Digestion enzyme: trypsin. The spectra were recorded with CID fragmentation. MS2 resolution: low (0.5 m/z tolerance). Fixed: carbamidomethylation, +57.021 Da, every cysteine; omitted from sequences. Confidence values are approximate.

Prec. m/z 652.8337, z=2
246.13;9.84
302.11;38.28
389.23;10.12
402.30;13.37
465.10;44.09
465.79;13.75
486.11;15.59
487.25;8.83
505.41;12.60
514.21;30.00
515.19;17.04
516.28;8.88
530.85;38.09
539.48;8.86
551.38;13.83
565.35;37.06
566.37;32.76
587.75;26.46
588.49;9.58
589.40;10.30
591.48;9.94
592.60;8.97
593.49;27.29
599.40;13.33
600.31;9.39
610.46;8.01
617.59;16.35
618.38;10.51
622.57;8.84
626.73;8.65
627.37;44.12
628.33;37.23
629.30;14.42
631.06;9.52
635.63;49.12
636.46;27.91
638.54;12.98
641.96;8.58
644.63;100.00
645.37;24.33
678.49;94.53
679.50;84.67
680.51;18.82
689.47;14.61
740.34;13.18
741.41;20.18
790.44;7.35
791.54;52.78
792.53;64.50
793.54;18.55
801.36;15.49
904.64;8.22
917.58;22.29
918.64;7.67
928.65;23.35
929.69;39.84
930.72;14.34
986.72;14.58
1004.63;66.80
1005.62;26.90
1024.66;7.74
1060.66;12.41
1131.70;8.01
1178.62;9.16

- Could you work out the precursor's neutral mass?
  1303.653 Da, the result of (m/z minus 1.00728) times 2.

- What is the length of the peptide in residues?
  Number of residues: 10.

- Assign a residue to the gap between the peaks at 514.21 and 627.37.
  gap=113.16; residue=leucine or isoleucine (L/I); residue mass=113.08

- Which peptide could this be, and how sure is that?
  MNMHILYNLR, probability 0.99

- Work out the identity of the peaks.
  678.49  y5
791.54  y6
627.37  b5
465.10  y7++
565.35  y4
514.21  b4
928.65  y7
402.30  y3
599.40  a5
740.34  b6
246.13  b2

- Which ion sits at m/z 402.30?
  m/z: 402.30 | Ion: y3 | Description: the last 3 residues (NLR), charge 1+

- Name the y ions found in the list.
  y3, y4, y5, y6 and y7.

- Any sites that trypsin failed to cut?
  None present.